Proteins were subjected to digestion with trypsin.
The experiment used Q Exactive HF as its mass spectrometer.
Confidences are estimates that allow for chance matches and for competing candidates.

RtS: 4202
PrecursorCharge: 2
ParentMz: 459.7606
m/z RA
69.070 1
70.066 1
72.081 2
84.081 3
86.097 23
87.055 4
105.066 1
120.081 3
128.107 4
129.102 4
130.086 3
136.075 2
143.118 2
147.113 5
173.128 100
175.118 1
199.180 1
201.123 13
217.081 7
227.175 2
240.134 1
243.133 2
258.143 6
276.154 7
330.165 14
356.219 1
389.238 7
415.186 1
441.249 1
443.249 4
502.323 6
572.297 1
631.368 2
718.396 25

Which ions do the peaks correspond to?
147.11: y1 +K, 276.15: y2 +E, 389.24: y3 +L, 502.32: y4 +L, 631.37: y5 +E, 718.40: y6 +S, 201.12: b2 +SI, 129.10: y1-H2O, 130.09: y1-NH3, 258.14: y2-H2O, 173.13: a2, 199.18: internal-LL-CO, 217.08: internal-SE, 227.18: internal-LL, 243.13: internal-EL, 330.17: internal-ISE, 356.22: internal-ELL, 443.25: internal-ISEL, 84.08: immonium K-NH3, 86.10: immonium L/I

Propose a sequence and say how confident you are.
{"SISELLEK": 0.99}

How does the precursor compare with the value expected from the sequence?
-0.3 ppm, based on a calculated m/z of 459.7608.